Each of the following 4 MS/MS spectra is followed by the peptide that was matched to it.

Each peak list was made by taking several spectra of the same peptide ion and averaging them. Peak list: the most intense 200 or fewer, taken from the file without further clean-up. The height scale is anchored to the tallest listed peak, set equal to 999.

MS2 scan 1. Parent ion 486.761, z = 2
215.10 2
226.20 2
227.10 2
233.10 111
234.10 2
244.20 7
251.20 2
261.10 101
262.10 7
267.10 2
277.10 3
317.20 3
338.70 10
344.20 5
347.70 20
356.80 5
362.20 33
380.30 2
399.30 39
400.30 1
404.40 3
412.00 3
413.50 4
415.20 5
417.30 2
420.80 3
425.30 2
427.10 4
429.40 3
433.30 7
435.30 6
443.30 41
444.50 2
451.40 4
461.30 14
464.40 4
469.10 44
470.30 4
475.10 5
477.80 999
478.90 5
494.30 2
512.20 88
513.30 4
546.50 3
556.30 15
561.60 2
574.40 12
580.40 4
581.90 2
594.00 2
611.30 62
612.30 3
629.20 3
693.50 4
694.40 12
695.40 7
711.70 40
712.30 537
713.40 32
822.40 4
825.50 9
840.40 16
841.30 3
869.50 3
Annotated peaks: 477.80: prec-18(2+); 712.30: y6; 233.10: a2; 261.10: b2; 512.20: y4; 611.30: y5; 443.30: b4-18; 399.30: y3; 362.20: b3; 713.40: y6 isotope; 513.30: y4 isotope; 612.30: y5 isotope; 400.30: y3 isotope
Leading candidate: FLTVLHEN
Confidence: confident
Next best: none
PTMs: none | Calculated mass: 971.5076 Da

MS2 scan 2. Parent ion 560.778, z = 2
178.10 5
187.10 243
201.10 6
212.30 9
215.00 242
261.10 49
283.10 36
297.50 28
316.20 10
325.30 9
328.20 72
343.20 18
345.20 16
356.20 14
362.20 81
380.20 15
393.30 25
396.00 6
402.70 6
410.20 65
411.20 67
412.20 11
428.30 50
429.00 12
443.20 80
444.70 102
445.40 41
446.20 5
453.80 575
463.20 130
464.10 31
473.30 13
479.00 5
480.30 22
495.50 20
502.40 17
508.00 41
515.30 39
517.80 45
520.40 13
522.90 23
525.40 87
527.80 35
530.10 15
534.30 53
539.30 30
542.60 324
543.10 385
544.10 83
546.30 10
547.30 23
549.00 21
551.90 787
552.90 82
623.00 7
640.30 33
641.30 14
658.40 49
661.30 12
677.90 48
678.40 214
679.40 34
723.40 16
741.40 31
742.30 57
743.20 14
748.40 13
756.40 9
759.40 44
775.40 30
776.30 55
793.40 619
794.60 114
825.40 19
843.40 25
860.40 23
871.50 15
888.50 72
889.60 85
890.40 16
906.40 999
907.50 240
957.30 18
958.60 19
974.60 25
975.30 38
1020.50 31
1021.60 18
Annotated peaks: 906.40: y8; 551.90: prec-18(2+); 793.40: y7; 453.80: y8(2+); 187.10: a2; 215.00: b2; 907.50: y8 isotope; 678.40: y6; 463.20: y4; 794.60: y7 isotope; 444.70: y8-18(2+); 362.20: y3; 443.20: b4; 888.50: y8-18; 328.20: b3; 742.30: b7-17; 776.30: y7-17; 658.40: b6; 261.10: y2; 759.40: b7; 679.40: y6 isotope; 640.30: b6-18; 741.40: b7-18; 464.10: y4 isotope; 775.40: y7-18; 539.30: b5-18; 843.40: b8-17; 547.30: y5-17; 860.40: b8; 743.20: b7-17 isotope
Leading candidate: DVLDNTTTNK
Confidence: confident
Next best: none
PTMs: none | Calculated mass: 1119.5408 Da

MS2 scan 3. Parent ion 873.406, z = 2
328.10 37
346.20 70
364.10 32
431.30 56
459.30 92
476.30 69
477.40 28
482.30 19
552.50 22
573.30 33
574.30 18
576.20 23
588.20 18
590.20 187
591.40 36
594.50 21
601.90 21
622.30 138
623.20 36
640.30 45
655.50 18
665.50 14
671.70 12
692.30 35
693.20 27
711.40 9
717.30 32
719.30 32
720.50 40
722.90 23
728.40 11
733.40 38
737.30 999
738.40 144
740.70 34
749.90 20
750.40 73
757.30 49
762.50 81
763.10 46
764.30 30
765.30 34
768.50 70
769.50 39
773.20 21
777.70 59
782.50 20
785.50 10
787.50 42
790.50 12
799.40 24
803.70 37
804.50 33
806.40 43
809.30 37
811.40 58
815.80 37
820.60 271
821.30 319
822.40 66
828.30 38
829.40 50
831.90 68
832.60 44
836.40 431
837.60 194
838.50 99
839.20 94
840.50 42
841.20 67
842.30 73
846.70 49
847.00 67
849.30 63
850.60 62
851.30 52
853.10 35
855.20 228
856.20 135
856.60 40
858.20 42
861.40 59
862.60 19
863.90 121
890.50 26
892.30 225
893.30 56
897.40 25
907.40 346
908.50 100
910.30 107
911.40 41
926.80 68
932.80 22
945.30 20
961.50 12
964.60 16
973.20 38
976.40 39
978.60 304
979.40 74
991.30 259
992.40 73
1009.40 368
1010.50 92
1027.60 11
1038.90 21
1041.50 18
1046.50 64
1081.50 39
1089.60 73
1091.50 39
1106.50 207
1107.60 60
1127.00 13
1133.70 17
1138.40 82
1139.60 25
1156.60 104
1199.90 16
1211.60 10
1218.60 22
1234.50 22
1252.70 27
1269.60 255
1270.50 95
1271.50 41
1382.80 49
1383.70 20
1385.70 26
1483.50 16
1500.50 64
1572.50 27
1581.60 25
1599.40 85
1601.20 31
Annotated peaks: 737.30: y6; 836.40: y7; 1009.40: b9; 907.40: y8; 821.30: b7-18; 978.60: y9; 991.30: b9-18; 1269.60: y11; 892.30: b8-18; 1106.50: y10; 837.60: y7 isotope; 590.20: y5; 738.40: y6 isotope; 622.30: b5-18; 910.30: b8; 1156.60: b10; 908.50: y8 isotope; 839.20: b7; 1010.50: b9 isotope; 1138.40: b10-18; 979.40: y9 isotope; 476.30: y4; 1500.50: b13; 1107.60: y10 isotope; 640.30: b5; 911.40: b8 isotope; 573.30: y5-17; 719.30: y6-18; 364.10: b3; 477.40: y4 isotope; 1385.70: b12; 1581.60: b14-18
Leading candidate: ESM[Oxidation]IYQAAVFNDDVK
Confidence: confident
Next best: none
PTMs: oxidation on M3 | Calculated mass: 1744.7978 Da

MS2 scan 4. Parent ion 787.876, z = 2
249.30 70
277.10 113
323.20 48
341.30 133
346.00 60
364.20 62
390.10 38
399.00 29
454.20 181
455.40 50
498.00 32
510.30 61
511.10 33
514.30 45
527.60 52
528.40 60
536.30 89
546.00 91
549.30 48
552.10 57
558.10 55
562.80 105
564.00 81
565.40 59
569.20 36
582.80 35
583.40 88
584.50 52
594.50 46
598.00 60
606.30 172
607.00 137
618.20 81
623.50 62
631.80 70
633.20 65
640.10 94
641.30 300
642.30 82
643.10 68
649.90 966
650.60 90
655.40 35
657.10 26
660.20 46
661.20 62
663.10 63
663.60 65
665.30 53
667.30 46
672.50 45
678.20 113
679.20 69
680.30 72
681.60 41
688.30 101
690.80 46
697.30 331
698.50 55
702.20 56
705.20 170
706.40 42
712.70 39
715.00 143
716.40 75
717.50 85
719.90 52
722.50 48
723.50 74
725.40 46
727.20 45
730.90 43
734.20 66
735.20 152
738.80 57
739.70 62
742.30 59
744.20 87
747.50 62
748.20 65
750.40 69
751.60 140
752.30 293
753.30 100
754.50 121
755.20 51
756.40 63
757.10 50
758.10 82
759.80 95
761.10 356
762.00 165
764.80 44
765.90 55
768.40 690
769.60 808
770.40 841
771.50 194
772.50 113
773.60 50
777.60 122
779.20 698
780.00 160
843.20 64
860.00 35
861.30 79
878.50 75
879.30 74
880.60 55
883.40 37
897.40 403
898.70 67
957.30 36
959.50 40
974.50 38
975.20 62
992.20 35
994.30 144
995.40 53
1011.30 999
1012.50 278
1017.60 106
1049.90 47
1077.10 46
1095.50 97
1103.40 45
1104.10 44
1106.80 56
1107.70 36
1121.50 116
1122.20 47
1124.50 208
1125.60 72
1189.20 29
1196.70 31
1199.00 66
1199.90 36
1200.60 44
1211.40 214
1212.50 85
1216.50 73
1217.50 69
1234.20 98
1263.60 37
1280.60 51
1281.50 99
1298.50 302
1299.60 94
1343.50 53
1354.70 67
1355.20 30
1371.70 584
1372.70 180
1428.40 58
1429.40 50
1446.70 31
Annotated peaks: 1011.30: y9; 649.90: y12(2+); 779.20: prec-18(2+); 768.40: y7; 1371.70: b12; 897.40: y8; 697.30: y6; 1298.50: y12; 1211.40: y11; 1124.50: y10; 454.20: y4; 1372.70: b12 isotope; 606.30: y11(2+); 994.30: y9-17; 341.30: y3; 1121.50: b10; 277.10: b2; 678.20: b6; 562.80: y10(2+); 1281.50: y12-17; 1299.60: y12 isotope; 546.00: b5-18; 536.30: a5; 583.40: y5; 1212.50: y11 isotope; 861.30: b8-17; 1216.50: b11-18; 1125.60: y10 isotope; 680.30: y6-17; 750.40: y7-18; 661.20: b6-17; 364.20: b3; 346.00: b3-18; 995.40: y9-17 isotope; 1280.60: y12-18; 455.40: y4 isotope; 660.20: b6-18; 1103.40: b10-18
Leading candidate: FESSLNEANELHGK
Confidence: confident
Next best: none
PTMs: none | Calculated mass: 1573.7372 Da

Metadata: The biological source of the sample is Schizosaccharomyces pombe. Fragment ions were generated by CID. The fragment scans are low resolution (about ±0.5 m/z).